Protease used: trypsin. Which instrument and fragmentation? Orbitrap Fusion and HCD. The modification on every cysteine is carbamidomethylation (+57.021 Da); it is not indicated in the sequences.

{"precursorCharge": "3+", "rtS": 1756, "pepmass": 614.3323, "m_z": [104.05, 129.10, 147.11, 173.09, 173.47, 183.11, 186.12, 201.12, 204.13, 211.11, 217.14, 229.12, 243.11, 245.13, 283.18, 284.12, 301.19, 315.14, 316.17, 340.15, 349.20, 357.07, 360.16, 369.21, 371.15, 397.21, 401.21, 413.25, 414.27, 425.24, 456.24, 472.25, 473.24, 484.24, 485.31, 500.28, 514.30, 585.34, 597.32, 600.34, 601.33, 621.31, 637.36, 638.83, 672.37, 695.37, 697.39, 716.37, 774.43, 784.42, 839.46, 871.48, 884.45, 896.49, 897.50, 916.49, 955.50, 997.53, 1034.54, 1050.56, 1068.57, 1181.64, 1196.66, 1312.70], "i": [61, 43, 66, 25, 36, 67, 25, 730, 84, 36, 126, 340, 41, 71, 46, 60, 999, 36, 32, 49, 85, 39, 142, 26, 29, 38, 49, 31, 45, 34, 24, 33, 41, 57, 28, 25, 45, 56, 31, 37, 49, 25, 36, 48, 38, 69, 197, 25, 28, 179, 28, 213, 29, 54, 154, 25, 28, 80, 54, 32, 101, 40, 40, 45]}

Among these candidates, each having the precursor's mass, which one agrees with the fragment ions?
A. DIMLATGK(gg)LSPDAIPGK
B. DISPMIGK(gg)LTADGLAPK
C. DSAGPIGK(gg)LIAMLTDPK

The answer is DIMLATGK(gg)LSPDAIPGK, option A.

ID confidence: very strong
Fragment assignments:
m/z 104.05: imm. M
m/z 129.10: y1-H2O
m/z 147.11: y1
m/z 173.09: internal-AT
m/z 186.12: y2-H2O
m/z 201.12: a2
m/z 204.13: y2
m/z 211.11: b2-H2O
m/z 217.14: internal-IM-CO
m/z 229.12: b2
m/z 245.13: internal-IM
m/z 283.18: y3-H2O
m/z 284.12: internal-PDA
m/z 301.19: y3
m/z 316.17: internal-MLA
m/z 349.20: y7^2
m/z 360.16: b3
m/z 371.15: internal-SPDA
m/z 397.21: internal-PDAI
m/z 401.21: internal-TGK(gg)
m/z 413.25: internal-GK(gg)L
m/z 414.27: y4
m/z 472.25: internal-ATGK(gg)
m/z 473.24: b4
m/z 485.31: y5
m/z 500.28: internal-GK(gg)LS
m/z 514.30: internal-TGK(gg)L
m/z 600.34: y6
m/z 697.39: y7
m/z 784.42: y8
m/z 897.50: y9
m/z 1196.66: y11